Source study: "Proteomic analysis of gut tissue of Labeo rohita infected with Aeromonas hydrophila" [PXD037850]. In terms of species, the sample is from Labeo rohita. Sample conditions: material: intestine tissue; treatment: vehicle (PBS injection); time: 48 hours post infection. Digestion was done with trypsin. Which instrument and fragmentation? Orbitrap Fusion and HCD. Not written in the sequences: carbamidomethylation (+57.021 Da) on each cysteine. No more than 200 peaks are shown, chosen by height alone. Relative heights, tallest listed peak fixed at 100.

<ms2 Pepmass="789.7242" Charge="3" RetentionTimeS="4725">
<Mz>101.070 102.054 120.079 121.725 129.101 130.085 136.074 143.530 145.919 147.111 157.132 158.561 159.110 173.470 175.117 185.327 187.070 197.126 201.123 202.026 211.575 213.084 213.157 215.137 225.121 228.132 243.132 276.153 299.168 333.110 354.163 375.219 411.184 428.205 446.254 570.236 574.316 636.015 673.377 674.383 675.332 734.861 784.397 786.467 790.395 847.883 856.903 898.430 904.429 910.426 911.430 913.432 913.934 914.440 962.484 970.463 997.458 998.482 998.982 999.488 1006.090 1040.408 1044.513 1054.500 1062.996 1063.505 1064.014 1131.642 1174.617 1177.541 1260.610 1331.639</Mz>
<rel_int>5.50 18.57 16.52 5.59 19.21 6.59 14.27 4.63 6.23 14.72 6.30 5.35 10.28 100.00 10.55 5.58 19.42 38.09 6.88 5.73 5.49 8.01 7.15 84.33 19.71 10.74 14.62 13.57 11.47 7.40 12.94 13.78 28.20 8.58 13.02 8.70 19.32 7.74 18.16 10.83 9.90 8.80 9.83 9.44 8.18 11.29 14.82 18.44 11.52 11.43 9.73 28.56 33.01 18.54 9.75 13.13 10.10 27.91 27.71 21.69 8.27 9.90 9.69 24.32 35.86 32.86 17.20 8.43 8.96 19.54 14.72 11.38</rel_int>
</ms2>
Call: EIEGLIEDHASEEEIVQAVEK (0.99)
PTMs: none; Molecular formula: C101H163N25O40; Calculated mass: 2366.1489 Da; Precursor error: +0.8 ppm; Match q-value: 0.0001; Protein: Prosaposin (H4Q32_008879, A0ABQ8M3Q7); Location: 326-346; Taxon: Labeo rohita; Order not fixed by the main ion series: E1-I2, G4-L5, S11-E14
Annotated peaks:
101.070: imm(Q)
102.054: a(1)
129.101: y(1)-H2O
130.085: y(1)-NH3
147.111: y(1)
187.070: internal EG
213.157: internal IV
215.137: a(2)
225.121: b(2)-H2O
228.132: internal VQ
243.132: b(2)
276.153: y(2)
299.168: internal VQA
354.163: b(3)-H2O
375.219: y(3)
411.184: b(4)-H2O
446.254: y(4)
574.316: y(5)
673.377: y(6)
674.383: y(6) iso1
734.861: y(13)++
784.397: b(7)
786.467: y(7)
847.883: b(15)++
856.903: y(15)++
904.429: y(16)-H2O++
913.432: y(16)++
913.934: y(16)++ iso1
914.440: y(16)++ iso2
998.482: y(18)++
998.982: y(18)++ iso1
999.488: y(18)++ iso2
1054.500: y(19)-NH3++
1062.996: y(19)++
1063.505: y(19)++ iso1
1064.014: y(19)++ iso2
1260.610: y(11)
1331.639: y(12)